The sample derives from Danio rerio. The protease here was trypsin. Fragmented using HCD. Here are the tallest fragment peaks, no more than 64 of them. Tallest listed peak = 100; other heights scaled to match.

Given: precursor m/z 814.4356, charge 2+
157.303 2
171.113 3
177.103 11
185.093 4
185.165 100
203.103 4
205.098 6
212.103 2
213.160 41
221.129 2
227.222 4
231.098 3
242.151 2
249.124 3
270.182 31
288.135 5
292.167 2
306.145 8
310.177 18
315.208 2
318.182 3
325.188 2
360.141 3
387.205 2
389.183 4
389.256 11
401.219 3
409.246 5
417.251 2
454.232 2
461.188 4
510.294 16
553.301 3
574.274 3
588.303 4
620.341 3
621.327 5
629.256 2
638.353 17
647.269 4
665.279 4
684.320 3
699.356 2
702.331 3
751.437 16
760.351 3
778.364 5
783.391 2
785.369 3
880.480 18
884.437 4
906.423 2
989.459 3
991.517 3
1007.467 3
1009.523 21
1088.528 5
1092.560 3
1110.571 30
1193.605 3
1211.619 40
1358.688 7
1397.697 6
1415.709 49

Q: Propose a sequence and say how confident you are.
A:
* VIGFTTEEIQTVYK 99%

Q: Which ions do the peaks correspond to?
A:
a2	185.17
y12	1415.71
b2	213.16
y10	1211.62
b3	270.18
y9	1110.57
y8	1009.52
y2	310.18
y7	880.48
y5	638.35
y4	510.29
y6	751.44
a4	389.26
int GF-CO	177.10
int GFT	306.15
y11	1358.69
int GF	205.10
y12-H2O	1397.70
y3	409.25
y5-NH3	621.33
int GFT-H2O	288.14
int TTEE	461.19
int TT-H2O	185.09
int TT	203.10
y5-H2O	620.34
y10-H2O	1193.61
int IGF	318.18
int TEE	360.14
int FT	249.12
int TE	231.10
int IG	171.11
y8-H2O	991.52
y9-H2O	1092.56
int IQ	242.15
y12-H2O 2+	699.36
y2-H2O	292.17
int FT-CO	221.13
b4	417.25